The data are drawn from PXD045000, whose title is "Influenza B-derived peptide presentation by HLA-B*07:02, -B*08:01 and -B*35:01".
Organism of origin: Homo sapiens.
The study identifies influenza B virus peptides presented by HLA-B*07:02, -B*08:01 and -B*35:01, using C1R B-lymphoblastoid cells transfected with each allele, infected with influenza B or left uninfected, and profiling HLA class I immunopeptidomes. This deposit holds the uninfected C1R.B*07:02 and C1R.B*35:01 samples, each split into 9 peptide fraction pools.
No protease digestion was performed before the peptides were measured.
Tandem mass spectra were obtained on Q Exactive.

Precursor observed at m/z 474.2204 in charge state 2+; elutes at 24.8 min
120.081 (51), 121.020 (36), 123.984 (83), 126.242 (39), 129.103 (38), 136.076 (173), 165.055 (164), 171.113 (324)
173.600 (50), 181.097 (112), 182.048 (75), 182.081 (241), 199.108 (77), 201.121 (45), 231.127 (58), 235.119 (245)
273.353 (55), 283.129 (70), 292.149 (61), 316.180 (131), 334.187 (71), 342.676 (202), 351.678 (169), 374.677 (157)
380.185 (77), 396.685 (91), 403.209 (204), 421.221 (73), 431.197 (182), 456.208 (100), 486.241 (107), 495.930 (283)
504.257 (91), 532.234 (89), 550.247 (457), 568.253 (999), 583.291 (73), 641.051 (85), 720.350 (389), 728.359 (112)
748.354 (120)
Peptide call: HPVSM(ox)PTY
Posterior probability: 99%
Modifications: oxidation on M5 | Formula: C42H62N10O13S | Theoretical neutral mass: 946.4219 Da | Explained intensity: 59% | Backbone bonds with an ion: 6 of 7 | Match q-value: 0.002 | From protein: Protein FAM168A (FAM168A, Q92567) | Residues: 222-229 | Observed mass: 946.426 Da
Assigned peaks:
568.253	b5
550.247	b5-18
171.113	internal-PT-28
235.119	b2
182.081	y1
403.209	b4-18
431.197	internal-PVSM(ox)
136.076	imm. Y
374.677	b7-18^2
316.180	b3-18
181.097	internal-PT-18
504.257	b5-64
380.185	y3
199.108	internal-PT
421.221	b4
334.187	b3
283.129	y2